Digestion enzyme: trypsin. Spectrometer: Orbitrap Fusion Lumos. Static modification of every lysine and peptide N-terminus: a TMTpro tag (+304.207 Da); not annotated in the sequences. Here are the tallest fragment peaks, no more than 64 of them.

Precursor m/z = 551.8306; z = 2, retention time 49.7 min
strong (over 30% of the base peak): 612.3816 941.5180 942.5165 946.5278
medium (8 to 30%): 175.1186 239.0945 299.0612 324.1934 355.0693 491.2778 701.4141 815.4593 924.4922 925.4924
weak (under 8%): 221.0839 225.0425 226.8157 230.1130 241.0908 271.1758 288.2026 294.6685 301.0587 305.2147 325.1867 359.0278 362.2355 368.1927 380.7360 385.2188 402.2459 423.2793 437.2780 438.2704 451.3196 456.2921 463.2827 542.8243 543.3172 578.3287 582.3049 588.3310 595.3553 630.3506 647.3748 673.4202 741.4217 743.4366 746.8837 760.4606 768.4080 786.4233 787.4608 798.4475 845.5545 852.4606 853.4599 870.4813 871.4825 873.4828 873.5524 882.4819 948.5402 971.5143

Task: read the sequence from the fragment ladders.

The precursor has m/z 551.8306 and charge 2+, which gives a neutral mass of 1101.647 Da.

y series, C-terminal end first, starting from the mass of water plus a proton (19.018):
y1 175.1186: +156.1008 = R
y2 288.2026: +113.0840 = L/I
y3 402.2459: +114.0433 = N
y5 612.3816: +210.1357 = possibly L/I + P (order not shown)
y6 741.4217: +129.0401 = E
Step from the final y ion to the whole peptide (MH+): 361.23 = G with the terminal +304.21

b ions, from the N-terminus, starting at a proton (1.007):
b1 362.2355: +361.2282 = G with the terminal +304.21
b2 491.2778: +129.0423 = E
b3 588.3310: +97.0532 = P
b4 701.4141: +113.0831 = L/I
b5 815.4593: +114.0452 = N
From the end of the b ladder to the whole peptide (MH+, less water): 269.18 = possibly L/I + R (order not shown)

Record: peptide GEPLNLR, matched; mass 1101.647 Da, calculated. The steps do not tell L from I, so the letters chosen there are not shown by the ladders.

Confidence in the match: secure
Peak assignments: 175.1186 -> y1, 271.1758 -> y2-NH3, 288.2026 -> y2, 305.2147 -> cleaved tag, 325.1867 -> internal-PLN, 362.2355 -> b1, 385.2188 -> y3-NH3, 402.2459 -> y3, 438.2704 -> internal-PLNL, 463.2827 -> a2, 491.2778 -> b2, 542.8243 -> precursor-H2O^2+, 543.3172 -> precursor-NH3^2+, 588.3310 -> b3, 595.3553 -> y5-NH3, 612.3816 -> y5, 673.4202 -> a4, 701.4141 -> b4, 741.4217 -> y6, 787.4608 -> a5, 815.4593 -> b5